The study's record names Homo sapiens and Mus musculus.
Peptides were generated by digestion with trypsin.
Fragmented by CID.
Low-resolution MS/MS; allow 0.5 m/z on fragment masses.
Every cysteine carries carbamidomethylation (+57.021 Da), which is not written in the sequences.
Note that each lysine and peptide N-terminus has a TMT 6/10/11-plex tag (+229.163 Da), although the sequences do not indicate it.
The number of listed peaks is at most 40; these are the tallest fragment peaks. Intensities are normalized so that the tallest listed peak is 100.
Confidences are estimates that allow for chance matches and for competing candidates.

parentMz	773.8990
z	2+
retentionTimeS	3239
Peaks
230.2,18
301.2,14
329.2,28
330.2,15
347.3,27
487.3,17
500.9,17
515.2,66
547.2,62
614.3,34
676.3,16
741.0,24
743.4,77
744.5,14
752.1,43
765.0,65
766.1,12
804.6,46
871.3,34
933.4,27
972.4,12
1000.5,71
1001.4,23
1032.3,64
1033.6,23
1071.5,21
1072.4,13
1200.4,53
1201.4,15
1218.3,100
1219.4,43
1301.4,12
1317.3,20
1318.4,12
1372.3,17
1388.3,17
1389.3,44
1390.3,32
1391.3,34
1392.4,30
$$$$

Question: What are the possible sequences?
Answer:
* VGEVEQEAETAR	99%

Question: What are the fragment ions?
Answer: 347.3 is y3, 547.2 is y5, 676.3 is y6, 804.6 is y7, 933.4 is y8, 1032.3 is y9, 1218.3 is y11, 329.2 is b1, 515.2 is b3, 614.3 is b4, 743.4 is b5, 871.3 is b6, 1000.5 is b7, 1071.5 is b8, 1200.4 is b9, 1301.4 is b10, 301.2 is a1, 487.3 is a3, 972.4 is a7, 765.0 is parent-H2O++, 744.5 is b5 isotope, 1001.4 is b7 isotope, 1072.4 is b8 isotope, 1201.4 is b9 isotope, 1219.4 is y11 isotope

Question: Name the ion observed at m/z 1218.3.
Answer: For m/z 1218.3, the assignment is y11: the last 11 residues (GEVEQEAETAR), charge 1+.

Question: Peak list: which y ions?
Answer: y3, y5, y6, y7, y8, y9 and y11.

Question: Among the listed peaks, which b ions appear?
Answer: b1, b3, b4, b5, b6, b7, b8, b9 and b10.